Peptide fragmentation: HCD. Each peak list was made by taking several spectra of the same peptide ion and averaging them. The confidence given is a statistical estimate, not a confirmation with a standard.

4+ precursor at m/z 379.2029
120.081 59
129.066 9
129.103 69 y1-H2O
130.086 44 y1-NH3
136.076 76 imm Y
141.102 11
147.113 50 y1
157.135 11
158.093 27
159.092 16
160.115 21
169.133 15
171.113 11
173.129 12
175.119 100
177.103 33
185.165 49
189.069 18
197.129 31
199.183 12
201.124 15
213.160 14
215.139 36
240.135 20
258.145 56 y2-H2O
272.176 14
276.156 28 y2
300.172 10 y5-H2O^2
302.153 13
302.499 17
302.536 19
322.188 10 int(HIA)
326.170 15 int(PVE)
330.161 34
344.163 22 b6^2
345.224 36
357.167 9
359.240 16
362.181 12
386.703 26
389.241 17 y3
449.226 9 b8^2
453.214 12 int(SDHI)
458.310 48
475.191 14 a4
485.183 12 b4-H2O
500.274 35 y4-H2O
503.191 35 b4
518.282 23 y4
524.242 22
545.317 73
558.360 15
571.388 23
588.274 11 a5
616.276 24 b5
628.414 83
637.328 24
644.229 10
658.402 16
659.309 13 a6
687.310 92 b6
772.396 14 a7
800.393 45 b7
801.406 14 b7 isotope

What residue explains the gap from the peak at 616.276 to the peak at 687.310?
The spacing of 71.034 matches alanine (A), whose residue mass is 71.037.

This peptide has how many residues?
A total of 13 residues.

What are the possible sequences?
YSDHIALPVEIEK
Confidence: almost certain, 99%

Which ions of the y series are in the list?
y1, y2, y3 and y4.

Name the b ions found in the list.
b4, b5, b6, b7 and b8.

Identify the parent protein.
Chaperone protein HtpG (htpG, P0A6Z3), residues 200 to 212.